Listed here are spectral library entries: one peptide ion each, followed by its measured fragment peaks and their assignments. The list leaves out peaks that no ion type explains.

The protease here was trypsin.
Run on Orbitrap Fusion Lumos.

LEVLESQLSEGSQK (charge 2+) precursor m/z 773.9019
101.070 3 immonium Q
129.102 5 y1-H2O
130.085 2 y1-NH3
147.113 4 y1
185.164 13 internal VL-CO
201.123 4 internal LS
213.160 10 internal VL
215.139 34 a2
216.098 4 internal SQ
229.119 5 internal EV
243.134 100 b2
258.145 5 y2-NH3
275.171 3 y2
312.155 2 internal LES-H2O
324.192 2 b3-H2O
327.128 2 internal ESQ-H2O
329.183 2 internal SQL
330.167 2 internal LES
342.201 41 b3
345.140 2 internal ESQ
362.204 5 y3
416.212 2 internal SQLS
419.224 20 y4
455.287 3 b4
458.226 2 internal LESQ
471.245 2 internal EVLE
530.255 3 y5-H2O
548.266 13 y5
617.289 3 y6-H2O
635.299 35 y6
748.383 19 y7
858.425 2 y8-H2O
859.418 6 y8-NH3
876.438 9 y8
945.463 3 y9-H2O
946.438 6 y9-NH3
963.472 55 y9
1074.498 23 y10-H2O
1092.515 45 y10
1187.580 2 y11-H2O
1188.569 3 y11-NH3
1205.593 33 y11
1304.667 14 y12
Estimated confidence: 0.99

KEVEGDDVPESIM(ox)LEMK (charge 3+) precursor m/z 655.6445
129.102 14 y1-H2O
130.086 3 y1-NH3
147.112 13 y1
199.107 19 internal PE-CO
215.139 11 internal LE-CO
227.102 25 internal PE
240.133 6 b2-H2O
243.133 8 internal LE
258.143 4 b2
261.126 4 y2-NH3
278.152 17 y2
296.124 8 internal PES-H2O
314.135 6 internal PES
348.159 5 internal SIM(ox)
357.212 9 b3
390.170 4 y3-NH3
486.260 7 b4
520.280 7 y4
543.282 5 b5
658.307 16 b6
667.310 11 y5
755.307 7 b7-H2O
773.330 100 b7
803.429 26 y7-CH4SO
854.383 8 y15²⁺
867.430 47 y7
872.397 66 b8
932.473 17 y8-CH4SO
996.478 28 y8
1029.530 39 y9-CH4SO
1075.517 15 y9-H2O
1093.523 83 y9
Estimated confidence: 0.99